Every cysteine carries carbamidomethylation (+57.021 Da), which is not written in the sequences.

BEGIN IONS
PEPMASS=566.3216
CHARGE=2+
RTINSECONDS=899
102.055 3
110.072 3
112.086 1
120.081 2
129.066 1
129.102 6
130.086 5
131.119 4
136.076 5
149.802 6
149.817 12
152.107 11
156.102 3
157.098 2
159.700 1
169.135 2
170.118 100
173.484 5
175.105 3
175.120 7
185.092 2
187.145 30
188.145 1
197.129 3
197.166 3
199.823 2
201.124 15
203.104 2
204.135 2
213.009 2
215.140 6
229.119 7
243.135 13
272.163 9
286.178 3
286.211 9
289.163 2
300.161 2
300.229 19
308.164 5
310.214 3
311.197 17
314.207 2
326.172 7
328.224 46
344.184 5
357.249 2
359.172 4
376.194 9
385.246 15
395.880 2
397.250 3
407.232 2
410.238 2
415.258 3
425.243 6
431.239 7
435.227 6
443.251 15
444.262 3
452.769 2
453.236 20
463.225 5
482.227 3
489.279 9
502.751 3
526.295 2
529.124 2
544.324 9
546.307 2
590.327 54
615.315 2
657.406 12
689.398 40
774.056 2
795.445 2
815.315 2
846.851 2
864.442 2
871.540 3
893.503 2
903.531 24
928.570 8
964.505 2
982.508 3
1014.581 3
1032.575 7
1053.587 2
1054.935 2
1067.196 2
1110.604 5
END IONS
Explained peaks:
y1 +R 175.120
y2 +N 289.163
y3 +S 376.194
y4 +I 489.279
y5 +T 590.327
y6 +V 689.398
y7 +K(+86.04) 903.531
y8 +E 1032.575
b2 +VE 229.119
b3 +K(+86.04) 443.251
y3-NH3 359.172
b3-H2O 425.243
a2 201.124
a3 415.258
int. VTI 314.207
Imm-E 102.055
Imm-R-NH3 112.086
Possible peptides:
1) VEK(+86.04)VTISNR (confidence 0.90)
Modifications: hydroxyisobutyrylation on K3 | Mass error: -0.8 ppm | Matched intensity: 29% | Cleavages seen: 8 of 8 | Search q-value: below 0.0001 | Measured neutral mass: 1130.629 Da | Order not shown by the fragments: none

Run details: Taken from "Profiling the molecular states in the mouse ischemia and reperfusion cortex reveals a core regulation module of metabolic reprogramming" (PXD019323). Biological source: Mus musculus. The sample was digested using trypsin. Measured on Q Exactive Plus (HCD).